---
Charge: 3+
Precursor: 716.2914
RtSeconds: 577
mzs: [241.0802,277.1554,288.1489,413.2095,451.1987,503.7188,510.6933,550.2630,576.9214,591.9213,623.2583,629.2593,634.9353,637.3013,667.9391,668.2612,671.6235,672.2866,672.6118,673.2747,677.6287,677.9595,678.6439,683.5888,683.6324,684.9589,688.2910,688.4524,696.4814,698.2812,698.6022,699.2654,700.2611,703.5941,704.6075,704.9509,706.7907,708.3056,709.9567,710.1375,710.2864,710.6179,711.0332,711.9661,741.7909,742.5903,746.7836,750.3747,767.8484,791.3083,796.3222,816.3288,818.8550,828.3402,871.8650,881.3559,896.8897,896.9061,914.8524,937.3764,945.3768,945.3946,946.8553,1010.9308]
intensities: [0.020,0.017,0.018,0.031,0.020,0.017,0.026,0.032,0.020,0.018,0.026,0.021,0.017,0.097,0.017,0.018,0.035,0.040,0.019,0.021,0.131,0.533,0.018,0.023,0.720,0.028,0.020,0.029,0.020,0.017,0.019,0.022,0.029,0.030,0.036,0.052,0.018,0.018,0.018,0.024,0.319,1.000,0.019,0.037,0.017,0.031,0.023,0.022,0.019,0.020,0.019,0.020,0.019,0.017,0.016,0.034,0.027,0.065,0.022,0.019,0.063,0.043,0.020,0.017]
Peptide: QEEEREQGS[+79.9663]DEISHHEK
Conf.: fairly confident
Mods: phosphorylation on S9; Formula: C82H128N27O39P; Precursor mass error: -3.6 ppm; Bonds covered: 7 of 16; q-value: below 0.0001; Protein's organism: Homo sapiens; Order taken from the database: Q1-E2, E6-E11, H15-K17
Peak labels: 413.2095 is y3, 550.2630 is y4, 637.3013 is y5, 750.3747 is y6, 816.3288 is y13++, 945.3946 is y15++, 672.2866 is b5, 871.8650 is y14-H2O++, 241.0802 is b2-NH3, 706.7907 is b12-H3PO4++, 746.7836 is b12-H2O++, 818.8550 is b14-H3PO4++, 683.6324 is prec-H3PO4+++, 710.2864 is prec-H2O+++, 710.6179 is prec-NH3+++

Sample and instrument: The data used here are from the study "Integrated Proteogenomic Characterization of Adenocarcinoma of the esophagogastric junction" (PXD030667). The biological source of the sample is Homo sapiens. The protease here was trypsin. Instrument of acquisition: autoflex.